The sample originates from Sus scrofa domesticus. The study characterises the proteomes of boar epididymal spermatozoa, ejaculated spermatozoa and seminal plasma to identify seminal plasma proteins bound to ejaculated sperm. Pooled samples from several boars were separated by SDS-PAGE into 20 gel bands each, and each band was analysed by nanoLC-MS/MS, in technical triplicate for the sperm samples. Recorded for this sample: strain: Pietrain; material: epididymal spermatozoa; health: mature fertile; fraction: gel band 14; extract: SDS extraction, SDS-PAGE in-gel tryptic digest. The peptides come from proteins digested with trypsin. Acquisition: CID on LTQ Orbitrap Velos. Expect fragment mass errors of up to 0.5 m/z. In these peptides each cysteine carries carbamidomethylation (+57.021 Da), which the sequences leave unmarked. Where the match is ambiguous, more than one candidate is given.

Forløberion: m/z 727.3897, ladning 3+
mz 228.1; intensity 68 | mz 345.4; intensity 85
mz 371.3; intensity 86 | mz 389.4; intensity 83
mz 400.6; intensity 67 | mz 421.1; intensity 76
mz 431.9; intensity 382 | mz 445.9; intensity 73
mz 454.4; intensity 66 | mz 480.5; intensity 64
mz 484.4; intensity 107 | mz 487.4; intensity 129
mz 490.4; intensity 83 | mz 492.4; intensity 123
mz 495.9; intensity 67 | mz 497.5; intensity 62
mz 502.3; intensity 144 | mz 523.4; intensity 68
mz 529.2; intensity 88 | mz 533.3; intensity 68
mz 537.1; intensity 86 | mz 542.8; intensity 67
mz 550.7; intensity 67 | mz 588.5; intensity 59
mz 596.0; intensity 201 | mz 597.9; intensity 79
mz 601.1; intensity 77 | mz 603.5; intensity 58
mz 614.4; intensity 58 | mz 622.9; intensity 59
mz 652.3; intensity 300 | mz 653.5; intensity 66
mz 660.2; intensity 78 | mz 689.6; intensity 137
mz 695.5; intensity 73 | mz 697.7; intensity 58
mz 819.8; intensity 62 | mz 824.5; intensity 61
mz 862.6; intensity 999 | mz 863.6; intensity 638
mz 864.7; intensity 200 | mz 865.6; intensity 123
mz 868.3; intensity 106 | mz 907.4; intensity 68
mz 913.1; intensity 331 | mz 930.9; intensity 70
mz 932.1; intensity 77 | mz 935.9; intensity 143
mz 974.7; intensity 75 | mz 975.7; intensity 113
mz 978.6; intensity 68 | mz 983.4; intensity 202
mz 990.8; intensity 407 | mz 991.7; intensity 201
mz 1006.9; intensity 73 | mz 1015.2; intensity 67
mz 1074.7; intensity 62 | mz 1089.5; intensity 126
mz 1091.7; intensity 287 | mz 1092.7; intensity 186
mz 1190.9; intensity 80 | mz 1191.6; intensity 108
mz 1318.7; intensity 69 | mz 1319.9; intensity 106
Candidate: TDTAIKFNSLVQPICFLGR (0.99)
PTMs: only the fixed ones
Calculated mass: 2179.1460 Da
Precursor mass error: +0.6 ppm
Share of listed intensity explained: 56%
Bonds covered: 9 of 18
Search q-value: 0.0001
Neutral mass: 2179.147 Da
Residues the ladder does not order: T1-T3, A4-I5, K6-S9, P13-I14, L17-R19
Assigned peaks: 345.4 [y3] | 371.3 [b4-H2O] | 389.4 [b4 or b7^2] | 431.9 [y7^2] | 484.4 [b5-H2O] | 492.4 [y4] | 495.9 [y8^2] | 502.3 [b5] | 596.0 [b11^2] | 652.3 [y5] | 660.2 [b12^2] | 862.6 [y7] | 863.6 [y7 isotope] | 932.1 [y16^2] | 978.6 [b9] | 990.8 [y8] | 991.7 [y8 isotope] | 1089.5 [y9] | 1091.7 [b10] | 1092.7 [b10 isotope] | 1190.9 [b11] | 1318.7 [b12]